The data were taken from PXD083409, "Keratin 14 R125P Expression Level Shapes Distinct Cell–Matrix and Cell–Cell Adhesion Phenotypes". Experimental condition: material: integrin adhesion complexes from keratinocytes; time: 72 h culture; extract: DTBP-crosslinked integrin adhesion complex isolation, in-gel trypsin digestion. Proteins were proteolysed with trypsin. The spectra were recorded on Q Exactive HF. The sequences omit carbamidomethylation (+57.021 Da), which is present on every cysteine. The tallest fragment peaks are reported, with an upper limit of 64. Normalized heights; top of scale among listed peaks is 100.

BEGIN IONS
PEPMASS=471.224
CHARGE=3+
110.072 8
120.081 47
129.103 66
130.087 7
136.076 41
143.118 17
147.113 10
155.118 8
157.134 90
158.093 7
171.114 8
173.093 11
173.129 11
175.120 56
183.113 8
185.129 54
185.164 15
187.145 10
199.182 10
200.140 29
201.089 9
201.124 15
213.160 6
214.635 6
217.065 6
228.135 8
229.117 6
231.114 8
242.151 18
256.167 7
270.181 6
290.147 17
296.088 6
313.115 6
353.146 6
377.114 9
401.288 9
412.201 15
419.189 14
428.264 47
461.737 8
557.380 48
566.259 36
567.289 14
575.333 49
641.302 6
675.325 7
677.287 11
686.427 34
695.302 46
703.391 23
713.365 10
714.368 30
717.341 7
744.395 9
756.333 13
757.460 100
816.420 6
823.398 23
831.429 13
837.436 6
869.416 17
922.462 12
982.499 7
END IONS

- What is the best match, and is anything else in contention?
  M[+15.9949]NDIVKEFEDR
Assignment confidence: confident
Competing matches: none

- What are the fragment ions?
  175.12 y1 +R; 290.15 y2 +D; 419.19 y3 +E; 566.26 y4 +F; 695.30 y5 +E; 823.40 y6 +K; 412.20 y6++; 922.46 y7 +V; 461.74 y7++; 377.11 b3 +M[+15.9949]ND; 158.09 y1-NH3; 677.29 y5-H2O; 313.12 b3-CH4SO; 120.08 immonium F

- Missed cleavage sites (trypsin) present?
  Missed cleavage count: 1; located after K6.

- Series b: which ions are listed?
  b3.